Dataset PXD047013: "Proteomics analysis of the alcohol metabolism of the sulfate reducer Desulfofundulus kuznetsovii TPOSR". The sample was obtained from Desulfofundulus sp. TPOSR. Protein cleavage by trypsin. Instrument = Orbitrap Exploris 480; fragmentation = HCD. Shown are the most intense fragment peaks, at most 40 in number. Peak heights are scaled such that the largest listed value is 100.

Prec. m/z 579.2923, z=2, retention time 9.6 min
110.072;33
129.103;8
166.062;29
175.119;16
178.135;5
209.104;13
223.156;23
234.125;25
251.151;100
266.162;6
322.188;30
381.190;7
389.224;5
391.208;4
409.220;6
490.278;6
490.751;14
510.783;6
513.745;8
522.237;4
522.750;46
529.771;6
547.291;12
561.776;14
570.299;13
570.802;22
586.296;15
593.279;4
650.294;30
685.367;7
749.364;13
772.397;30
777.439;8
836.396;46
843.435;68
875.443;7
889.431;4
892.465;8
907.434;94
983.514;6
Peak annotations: {"y1+ +R": 175.12, "y4+ +AM(ox)E": 522.24, "y5+ +A": 593.28, "y6+ +G": 650.29, "y7+ +V": 749.36, "y8+ +S": 836.40, "y9+ +A": 907.43, "y10++ +H": 522.75, "b2+ +LH": 251.15, "b3+ +A": 322.19, "b4+ +S": 409.22, "y6-CH4SO+": 586.30, "y7-CH4SO+": 685.37, "y8-CH4SO+": 772.40, "y9-CH4SO+": 843.44, "y10-CH4SO++": 490.75, "y10-H2O++": 513.75, "b4-H2O+": 391.21, "b5-H2O+": 490.28, "a2+": 223.16, "prec-CH4SO++": 547.29, "int HA": 209.10, "Imm-H": 110.07}
Best candidate: LHASVGAAM(ox)ER (prob. 99%)
Modified residues: oxidation on M9; Elemental formula: C47H80N16O16S; Error: +3.6 ppm; Explained intensity: 77%; Bond coverage: 8 of 10; Source protein: Fe-S oxidoreductase (SAMN02745219_00879, A0A1M6DAP5); Observed mass: 1156.570 Da